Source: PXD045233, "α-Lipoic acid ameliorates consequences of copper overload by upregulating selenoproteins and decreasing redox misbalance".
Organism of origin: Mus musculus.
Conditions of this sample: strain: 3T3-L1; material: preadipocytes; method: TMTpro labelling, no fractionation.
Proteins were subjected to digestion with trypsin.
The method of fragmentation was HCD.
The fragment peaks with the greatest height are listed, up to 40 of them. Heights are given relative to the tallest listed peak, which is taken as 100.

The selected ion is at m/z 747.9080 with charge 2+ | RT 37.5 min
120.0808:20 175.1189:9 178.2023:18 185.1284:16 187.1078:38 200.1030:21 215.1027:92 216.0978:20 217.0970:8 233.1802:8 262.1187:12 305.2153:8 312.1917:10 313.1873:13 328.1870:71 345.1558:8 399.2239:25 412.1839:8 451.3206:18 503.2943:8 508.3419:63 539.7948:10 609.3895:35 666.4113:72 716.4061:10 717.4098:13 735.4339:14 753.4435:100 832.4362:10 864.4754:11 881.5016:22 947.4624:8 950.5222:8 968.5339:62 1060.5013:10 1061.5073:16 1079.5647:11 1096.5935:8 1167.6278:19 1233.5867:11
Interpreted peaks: y_1 +K[TMTpro] = 451.3206; y_2 +G = 508.3419; y_3 +T = 609.3895; y_4 +G = 666.4113; y_5 +S = 753.4435; y_6 +Q = 881.5016; y_7 +S = 968.5339; y_8 +Q = 1096.5935; y_9 +A = 1167.6278; b_2 +DV = 215.1027; b_3 +I = 328.1870; b_4 +A = 399.2239; y_5-H2O = 735.4339; y_6-NH3 = 864.4754; y_7-H2O = 950.5222; y_8-NH3 = 1079.5647; y_8-H2O++ = 539.7948; a_2 = 187.1078; int IA = 185.1284; int AQ = 200.1030; int QS = 216.0978; int IAQ = 313.1873; intact tag = 305.2153
Assignment: DVIAQSQSGTGK[TMTpro] [high, 99%]
Modifications: a TMTpro tag on K12; Bonds covered: 10 of 11; Order not shown by the fragments: D1-V2